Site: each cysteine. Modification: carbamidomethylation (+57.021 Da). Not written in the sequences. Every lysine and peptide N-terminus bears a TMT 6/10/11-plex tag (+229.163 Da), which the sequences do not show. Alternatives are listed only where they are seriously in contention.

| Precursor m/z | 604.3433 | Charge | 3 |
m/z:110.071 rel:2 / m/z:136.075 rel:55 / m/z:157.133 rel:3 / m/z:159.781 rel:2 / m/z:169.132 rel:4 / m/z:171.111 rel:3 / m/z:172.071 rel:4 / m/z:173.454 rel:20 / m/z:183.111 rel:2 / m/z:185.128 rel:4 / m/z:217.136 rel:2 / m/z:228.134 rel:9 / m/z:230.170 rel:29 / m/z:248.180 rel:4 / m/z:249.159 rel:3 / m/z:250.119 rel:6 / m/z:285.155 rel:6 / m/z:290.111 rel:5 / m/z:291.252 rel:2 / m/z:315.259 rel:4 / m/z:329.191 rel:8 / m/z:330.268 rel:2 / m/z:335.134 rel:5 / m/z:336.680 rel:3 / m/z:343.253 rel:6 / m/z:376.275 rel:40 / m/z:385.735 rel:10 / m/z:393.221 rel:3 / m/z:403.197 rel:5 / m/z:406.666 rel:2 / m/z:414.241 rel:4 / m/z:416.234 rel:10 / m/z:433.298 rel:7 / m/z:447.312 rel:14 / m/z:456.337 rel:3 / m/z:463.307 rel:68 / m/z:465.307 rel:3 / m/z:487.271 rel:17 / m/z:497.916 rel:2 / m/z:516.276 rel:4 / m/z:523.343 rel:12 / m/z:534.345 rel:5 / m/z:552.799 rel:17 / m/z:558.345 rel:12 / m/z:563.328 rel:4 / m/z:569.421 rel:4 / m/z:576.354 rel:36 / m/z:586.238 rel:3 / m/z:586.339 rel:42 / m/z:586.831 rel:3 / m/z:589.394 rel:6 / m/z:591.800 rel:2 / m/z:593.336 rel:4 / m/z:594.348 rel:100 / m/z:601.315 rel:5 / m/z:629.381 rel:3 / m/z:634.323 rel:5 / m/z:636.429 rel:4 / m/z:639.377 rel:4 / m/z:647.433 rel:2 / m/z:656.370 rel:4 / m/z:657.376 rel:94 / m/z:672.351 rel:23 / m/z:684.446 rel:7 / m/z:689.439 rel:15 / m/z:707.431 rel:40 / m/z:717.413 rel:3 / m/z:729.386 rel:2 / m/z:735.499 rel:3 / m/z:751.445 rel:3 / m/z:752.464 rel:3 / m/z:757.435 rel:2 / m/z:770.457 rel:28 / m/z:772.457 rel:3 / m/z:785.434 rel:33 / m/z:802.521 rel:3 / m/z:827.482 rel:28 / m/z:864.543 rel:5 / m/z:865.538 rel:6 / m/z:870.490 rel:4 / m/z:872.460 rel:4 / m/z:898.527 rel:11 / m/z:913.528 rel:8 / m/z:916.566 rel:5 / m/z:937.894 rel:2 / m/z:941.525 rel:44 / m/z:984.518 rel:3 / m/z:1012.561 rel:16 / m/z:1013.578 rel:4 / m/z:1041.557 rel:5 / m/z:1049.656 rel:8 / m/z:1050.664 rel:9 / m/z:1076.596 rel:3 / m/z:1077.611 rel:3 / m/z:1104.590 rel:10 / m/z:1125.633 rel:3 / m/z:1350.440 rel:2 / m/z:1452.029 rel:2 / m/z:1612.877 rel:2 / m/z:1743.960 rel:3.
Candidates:
1. AN(deam)AVALGNYLMSK - confident, 98%
Mods: deamidation on N2 | Molecular formula: C75[13C]8H137N17[15N]2O23S | Cleavages seen: 11 of 12 | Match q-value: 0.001 | Order not fixed by the main ion series: A1-N2
Peak identities:
136.075	Y immonium
157.133	int. AL-CO
171.111	int. AV
172.071	int. GN
185.128	int. AL
230.170	whole tag
285.155	int. LGN
335.134	int. GNY
376.275	y1
416.234	b2
463.307	y2
487.271	b3
558.345	a4
586.339	b4
594.348	y3
629.381	a5
657.376	b5
707.431	y4
770.457	b6
827.482	b7
870.490	y5
913.528	a8
941.525	b8
1041.557	y7
1076.596	a9
1104.590	b9

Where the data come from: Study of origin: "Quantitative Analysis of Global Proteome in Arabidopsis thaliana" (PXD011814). Material from Arabidopsis thaliana was analysed. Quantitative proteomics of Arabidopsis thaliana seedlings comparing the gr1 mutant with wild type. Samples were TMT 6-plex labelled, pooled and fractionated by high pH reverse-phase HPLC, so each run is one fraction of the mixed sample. Recorded for this sample: material: seedling. Protein digestion was performed with trypsin. Instrument = Q Exactive; fragmentation = HCD.